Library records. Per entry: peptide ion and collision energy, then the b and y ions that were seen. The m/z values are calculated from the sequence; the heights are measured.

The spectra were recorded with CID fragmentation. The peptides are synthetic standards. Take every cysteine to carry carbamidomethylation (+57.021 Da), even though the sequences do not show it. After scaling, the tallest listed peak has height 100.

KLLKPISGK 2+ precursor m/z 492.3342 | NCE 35
147.11 1 y_1
204.13 3 y_2
242.19 11 b_2
291.17 10 y_3
315.20 3 y_6^2
355.27 9 b_3
371.74 5 y_7^2
390.77 3 b_7^2
419.28 6 b_8^2
428.29 64 y_8^2
483.37 100 b_4
501.30 33 y_5
629.40 20 y_6
693.50 11 b_6
742.48 77 y_7
780.53 4 b_7
837.56 13 b_8
855.57 60 y_8

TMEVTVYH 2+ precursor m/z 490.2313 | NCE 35
156.08 7 y_1
233.10 31 b_2
319.14 7 y_2
362.14 17 b_3
374.19 1 y_6^2
418.21 7 y_3
439.71 5 y_7^2
461.21 15 b_4
519.26 28 y_4
562.25 3 b_5
618.32 29 y_5
661.32 2 b_6
747.37 100 y_6
824.39 3 b_7

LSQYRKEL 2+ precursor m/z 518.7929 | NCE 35
201.12 3 b_2
388.72 4 b_6^2
389.24 3 y_3
418.73 16 y_6^2
453.25 53 b_7^2
462.25 100 y_7^2
492.25 4 b_4
545.34 5 y_4
648.35 5 b_5
708.40 17 y_5
776.44 14 b_6
836.46 11 y_6
905.48 2 b_7
923.49 5 y_7

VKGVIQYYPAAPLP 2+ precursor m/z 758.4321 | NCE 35
326.21 16 y_3
397.24 3 y_4
497.34 5 b_5
524.79 1 b_9^2
565.33 23 y_6
595.83 3 b_11^2
625.40 5 b_6
644.36 24 b_12^2
700.90 100 b_13^2
708.90 2 y_13^2
728.40 12 y_7
788.47 12 b_7
891.46 3 y_8
951.53 31 b_8
1019.52 6 y_9
1048.58 1 b_9
1119.62 8 b_10
1132.60 2 y_10
1190.66 58 b_11
1287.71 1 b_12
1288.69 2 y_12
1400.79 7 b_13